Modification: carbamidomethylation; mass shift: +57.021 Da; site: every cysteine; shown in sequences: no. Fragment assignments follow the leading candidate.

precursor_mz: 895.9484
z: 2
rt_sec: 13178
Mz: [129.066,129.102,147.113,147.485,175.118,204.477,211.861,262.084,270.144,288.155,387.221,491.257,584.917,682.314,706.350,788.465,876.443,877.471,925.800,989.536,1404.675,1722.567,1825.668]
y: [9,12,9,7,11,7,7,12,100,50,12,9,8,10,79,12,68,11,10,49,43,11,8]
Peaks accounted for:
m/z 129.102: y1-H2O
m/z 147.113: y1
m/z 270.144: b3-H2O
m/z 288.155: b3
m/z 387.221: b4
m/z 491.257: y4
m/z 706.350: y7
m/z 876.443: y9
m/z 989.536: y10
m/z 1404.675: y14
Call: SSIVGDNEIGIGGTSAWK, probability 0.90
Error: -1.3 ppm
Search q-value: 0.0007

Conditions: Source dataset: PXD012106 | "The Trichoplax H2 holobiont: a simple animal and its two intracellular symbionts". Organism of origin: Trichoplax sp. H2. Experimental condition: material: whole animals. Digestion protease: trypsin. Peptides were fragmented with HCD and the spectra were recorded on Q Exactive.